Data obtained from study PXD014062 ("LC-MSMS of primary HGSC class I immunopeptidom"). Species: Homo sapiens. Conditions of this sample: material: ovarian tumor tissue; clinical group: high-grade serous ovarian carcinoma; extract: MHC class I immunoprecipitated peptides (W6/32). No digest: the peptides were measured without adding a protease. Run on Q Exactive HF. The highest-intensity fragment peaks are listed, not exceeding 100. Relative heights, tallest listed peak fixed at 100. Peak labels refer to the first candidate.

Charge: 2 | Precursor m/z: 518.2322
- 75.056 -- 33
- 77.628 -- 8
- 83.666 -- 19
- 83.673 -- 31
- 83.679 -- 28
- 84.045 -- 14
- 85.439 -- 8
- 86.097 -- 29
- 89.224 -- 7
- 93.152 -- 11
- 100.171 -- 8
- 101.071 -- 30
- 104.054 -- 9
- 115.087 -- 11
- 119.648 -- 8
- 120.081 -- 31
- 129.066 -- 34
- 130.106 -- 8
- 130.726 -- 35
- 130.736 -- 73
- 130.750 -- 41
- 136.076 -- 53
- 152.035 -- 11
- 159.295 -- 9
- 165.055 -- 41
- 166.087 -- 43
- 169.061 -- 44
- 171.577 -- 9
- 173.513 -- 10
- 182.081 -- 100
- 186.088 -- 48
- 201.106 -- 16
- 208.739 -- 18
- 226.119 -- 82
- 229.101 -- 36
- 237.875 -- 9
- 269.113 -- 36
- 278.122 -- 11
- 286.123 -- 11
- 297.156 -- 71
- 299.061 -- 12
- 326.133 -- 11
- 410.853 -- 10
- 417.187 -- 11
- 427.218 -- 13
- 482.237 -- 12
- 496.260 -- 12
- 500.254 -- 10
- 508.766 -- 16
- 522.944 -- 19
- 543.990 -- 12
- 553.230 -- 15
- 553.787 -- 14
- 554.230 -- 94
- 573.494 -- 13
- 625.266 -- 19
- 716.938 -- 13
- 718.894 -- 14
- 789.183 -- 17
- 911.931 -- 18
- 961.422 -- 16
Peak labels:
- 182.081: y1
- 269.113: y2
- 326.133: y3
- 554.230: y5
- 625.266: y6
- 186.088: b2
- 482.237: b5
- 169.061: b2-NH3
- 286.123: int. PMG
- 297.156: int. PQA
- 84.045: Imm-Q-NH3
- 101.071: Imm-Q
- 104.054: Imm-M
- 136.076: Imm-Y
Putative peptide: GQPQAPMGSY
P(correct): 99%
Competing matches: none close
Modifications: none
Chemical formula: C44H66N12O15S
Theoretical neutral mass: 1034.4491 Da
Mass error: +0.7 ppm
Explained intensity: 37%
Backbone bonds with an ion: 6 of 9
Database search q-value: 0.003
Protein: Nuclear receptor coactivator 5 (NCOA5, Q9HCD5)
Protein positions: 566-575
Measured neutral mass: 1034.450 Da
Order taken from the database: G1-Q2, P3-Q4, P6-M7